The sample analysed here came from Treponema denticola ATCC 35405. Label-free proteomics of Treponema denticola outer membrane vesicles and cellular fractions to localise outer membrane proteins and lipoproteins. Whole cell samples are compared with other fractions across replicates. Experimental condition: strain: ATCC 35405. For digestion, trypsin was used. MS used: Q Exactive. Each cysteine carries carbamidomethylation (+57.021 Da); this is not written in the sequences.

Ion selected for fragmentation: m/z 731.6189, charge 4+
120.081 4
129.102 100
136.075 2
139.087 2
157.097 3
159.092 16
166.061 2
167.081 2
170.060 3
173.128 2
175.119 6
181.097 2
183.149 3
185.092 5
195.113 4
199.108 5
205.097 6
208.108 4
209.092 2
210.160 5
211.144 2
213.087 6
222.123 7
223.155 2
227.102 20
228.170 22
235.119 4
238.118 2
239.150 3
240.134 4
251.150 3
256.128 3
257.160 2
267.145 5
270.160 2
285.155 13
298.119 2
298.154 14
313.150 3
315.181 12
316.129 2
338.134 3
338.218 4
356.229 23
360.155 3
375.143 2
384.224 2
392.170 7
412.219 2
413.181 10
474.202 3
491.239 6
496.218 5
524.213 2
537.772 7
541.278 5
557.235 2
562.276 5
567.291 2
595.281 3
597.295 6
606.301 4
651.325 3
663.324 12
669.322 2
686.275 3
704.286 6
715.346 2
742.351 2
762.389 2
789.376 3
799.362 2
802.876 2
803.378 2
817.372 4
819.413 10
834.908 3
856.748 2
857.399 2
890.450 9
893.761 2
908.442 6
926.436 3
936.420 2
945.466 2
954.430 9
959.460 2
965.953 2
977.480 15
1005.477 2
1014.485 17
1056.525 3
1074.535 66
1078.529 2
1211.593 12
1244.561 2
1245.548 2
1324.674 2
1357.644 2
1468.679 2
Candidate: VKQPEWKPDFGGTEIHPSAGVTAVGCR
Match probability: 0.99
Modifications: only the fixed ones
Chemical formula: C129H199N37O39S
Error: +0.6 ppm
Explained intensity: 76%
From protein: glutamate formimidoyltransferase (TDE_0296, Q73QZ7)
Species: Treponema denticola
Precursor neutral mass: 2922.446 Da
Order not fixed by the main ion series: V1-K2, P4-W6, G11-E14, G25-C26
Interpreted peaks: immonium F 120.08; internal-GV-CO 129.10; internal-GV 157.10; immonium W 159.09; internal-PS-H2O 167.08; y1 175.12; internal-PS 185.09; internal-PE-CO 199.11; internal-FG 205.10; internal-PE-H2O 209.09; b2-H2O 210.16; b2-NH3 211.14; internal-PD 213.09; internal-IH-CO 223.16; internal-PE 227.10; b2 228.17; internal-HP 235.12; internal-PSA-H2O 238.12; internal-IH 251.15; internal-PSA 256.13; internal-KQ 257.16; internal-EW-H2O 298.12; internal-PSAG 313.15; internal-WK 315.18; internal-EW 316.13; b3-H2O 338.22; b3 356.23; internal-PDF 360.16; y3-NH3 375.14; y3 392.17; internal-PSAGV 412.22; internal-PEW 413.18; y4 491.24; y11^2 537.77; internal-PEWK 541.28; y5 562.28; y12-H2O^2 597.30; y12^2 606.30; y6 663.32; y7 762.39; y8 819.41; y17^2 834.91; y24^3 856.75; y9 890.45; y18^2 908.44; y19^2 965.95; y10 977.48; y20-H2O^2 1005.48; y20^2 1014.49; y11-H2O 1056.53; y11 1074.54; y21^2 1078.53; y12 1211.59; y13 1324.67